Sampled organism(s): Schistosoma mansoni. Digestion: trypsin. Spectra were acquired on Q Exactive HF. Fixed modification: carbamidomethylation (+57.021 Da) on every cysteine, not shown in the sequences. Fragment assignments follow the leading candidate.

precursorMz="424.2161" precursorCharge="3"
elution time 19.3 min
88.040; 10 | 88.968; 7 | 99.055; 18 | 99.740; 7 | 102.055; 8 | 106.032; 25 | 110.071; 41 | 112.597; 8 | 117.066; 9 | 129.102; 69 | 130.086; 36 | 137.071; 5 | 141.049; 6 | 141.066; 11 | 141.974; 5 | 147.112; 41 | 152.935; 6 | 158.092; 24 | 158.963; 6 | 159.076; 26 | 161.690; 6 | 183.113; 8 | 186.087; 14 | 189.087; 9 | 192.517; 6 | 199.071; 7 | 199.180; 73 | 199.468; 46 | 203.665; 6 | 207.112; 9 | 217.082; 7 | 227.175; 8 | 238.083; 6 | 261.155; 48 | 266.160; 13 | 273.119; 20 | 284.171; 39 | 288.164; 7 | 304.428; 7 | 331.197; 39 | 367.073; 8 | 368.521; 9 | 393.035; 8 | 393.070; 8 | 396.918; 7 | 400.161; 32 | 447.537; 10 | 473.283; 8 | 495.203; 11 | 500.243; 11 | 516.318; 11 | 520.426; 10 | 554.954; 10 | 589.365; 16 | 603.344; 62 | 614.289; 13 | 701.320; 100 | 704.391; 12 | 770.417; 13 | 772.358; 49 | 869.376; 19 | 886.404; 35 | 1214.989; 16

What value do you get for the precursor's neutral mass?
It comes to 1269.626 Da, via (m/z − 1.00728) × 3.

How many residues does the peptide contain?
12 residues long.

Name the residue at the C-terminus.
Lysine, i.e. K.

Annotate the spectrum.
- y1, 147.112
- y2, 284.171
- y3^2, 207.112
- y4, 500.243
- y5, 614.289
- y6, 701.320
- y7, 772.358
- y8, 886.404
- b2, 227.175
- y1-18, 129.102
- y1-17, 130.086
- y2-18, 266.160
- y8-17, 869.376
- a2, 199.180
- internal SAN, 273.119
- Imm-E, 102.055
- Imm-H, 110.071

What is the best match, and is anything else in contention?
LLSANASNSEHK, 99%

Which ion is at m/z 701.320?
Assignment for m/z 701.320: y6, i.e. the last 6 residues (SNSEHK), charge 1+.

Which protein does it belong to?
N-acetylglucosamine-6-phosphate deacetylase (G4LVB5), residues 379 to 390.

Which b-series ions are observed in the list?
b2.

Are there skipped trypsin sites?
None were missed.